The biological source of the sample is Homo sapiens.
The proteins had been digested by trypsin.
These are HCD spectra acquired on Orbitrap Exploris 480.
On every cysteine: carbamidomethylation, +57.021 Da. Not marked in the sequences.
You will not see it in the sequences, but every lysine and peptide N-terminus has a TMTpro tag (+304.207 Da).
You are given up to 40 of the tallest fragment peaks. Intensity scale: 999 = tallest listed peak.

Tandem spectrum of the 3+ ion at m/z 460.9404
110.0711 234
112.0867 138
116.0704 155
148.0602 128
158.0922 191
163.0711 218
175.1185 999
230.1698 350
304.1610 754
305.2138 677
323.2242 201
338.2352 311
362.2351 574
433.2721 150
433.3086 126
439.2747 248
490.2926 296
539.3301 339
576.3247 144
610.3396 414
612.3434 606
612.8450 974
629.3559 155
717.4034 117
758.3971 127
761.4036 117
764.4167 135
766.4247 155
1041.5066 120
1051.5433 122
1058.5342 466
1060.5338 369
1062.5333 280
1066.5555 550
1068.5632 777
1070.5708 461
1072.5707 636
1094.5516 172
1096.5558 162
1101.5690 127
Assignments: 175.1185 y1 +R, 304.1610 y2 +E, 362.2351 b1 +G, 539.3301 b5++, 158.0922 y1-NH3, 112.0867 immonium R-NH3, 305.2138 cleaved tag
Possible sequences:
* GPKGEER	highly likely, 85%
Chemical formula: C47[13C]14H103N13[15N]4O18 | Monoisotopic mass: 1379.8018 Da | Explained intensity: 28% | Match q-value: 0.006 | Source protein: Filamin-A (FLNA, P21333) | Position in protein: 521-527 | Organism: Homo sapiens